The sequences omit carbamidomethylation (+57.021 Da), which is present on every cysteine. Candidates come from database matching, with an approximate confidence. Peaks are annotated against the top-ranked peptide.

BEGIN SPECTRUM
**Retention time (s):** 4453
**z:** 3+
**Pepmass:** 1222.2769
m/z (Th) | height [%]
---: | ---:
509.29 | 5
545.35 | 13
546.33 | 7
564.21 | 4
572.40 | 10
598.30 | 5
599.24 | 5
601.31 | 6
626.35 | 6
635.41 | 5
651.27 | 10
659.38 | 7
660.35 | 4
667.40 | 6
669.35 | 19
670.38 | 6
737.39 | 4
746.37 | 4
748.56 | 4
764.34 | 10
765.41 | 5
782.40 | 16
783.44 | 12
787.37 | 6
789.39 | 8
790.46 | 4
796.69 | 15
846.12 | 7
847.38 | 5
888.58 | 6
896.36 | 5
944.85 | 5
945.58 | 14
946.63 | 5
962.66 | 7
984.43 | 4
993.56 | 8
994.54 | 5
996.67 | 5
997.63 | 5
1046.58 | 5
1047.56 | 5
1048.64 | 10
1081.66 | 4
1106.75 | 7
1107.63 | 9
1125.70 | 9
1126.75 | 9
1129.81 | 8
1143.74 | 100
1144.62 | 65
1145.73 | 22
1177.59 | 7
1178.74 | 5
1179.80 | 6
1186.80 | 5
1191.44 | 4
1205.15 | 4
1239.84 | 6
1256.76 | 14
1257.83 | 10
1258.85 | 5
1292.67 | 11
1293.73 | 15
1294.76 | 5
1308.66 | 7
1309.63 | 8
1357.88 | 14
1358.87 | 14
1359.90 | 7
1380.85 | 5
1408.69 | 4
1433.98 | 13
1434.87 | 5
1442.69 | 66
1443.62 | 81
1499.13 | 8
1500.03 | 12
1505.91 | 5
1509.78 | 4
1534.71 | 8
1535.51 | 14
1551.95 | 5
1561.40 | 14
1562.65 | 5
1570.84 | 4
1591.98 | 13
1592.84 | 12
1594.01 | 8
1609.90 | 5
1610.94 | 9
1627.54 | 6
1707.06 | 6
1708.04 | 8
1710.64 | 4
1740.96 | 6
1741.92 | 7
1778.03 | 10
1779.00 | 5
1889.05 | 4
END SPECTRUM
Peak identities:
y5 545.35
y6 +N 659.38
y8 +TK 888.58
y9 +G 945.58
y11 +PT 1143.74
y11^2 572.40
y12 +L 1256.76
y13 +T 1357.88
y15 +SF 1591.98
y15^2 796.69
y16 +D 1707.06
y17 +A 1778.03
y27^2 1442.69
b5 598.30
b6 +A 669.35
b7 +L 782.40
b12 1308.66
b14 +VY 1570.84
b22^2 1205.15
y11-18 1125.70
b6-18 651.27
b7-18 764.34
b6 M+1 670.38
b7-18 M+1 765.41
y9 M+1 946.63
y11 M+1 1144.62
y12 M+1 1257.83
y13 M+1 1358.87
y15 M+1 1592.84
y16 M+1 1708.04
y17 M+1 1779.00
Possible peptides:
* DYTAFALPGKEDVYGFLADSFTLPTGTKNPEATK [99%]
Modifications: none
Chemical formula: C168H250N38O54
Error: +2.8 ppm
Matched intensity: 48%
Cleavages seen: 15 of 33
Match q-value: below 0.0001

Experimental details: Species of origin: Cutibacterium granulosum DSM 20700. The sample was digested using trypsin. Spectra were acquired by CID fragmentation; the instrument was Orbitrap Fusion Lumos. The fragment scans are low resolution (about ±0.5 m/z).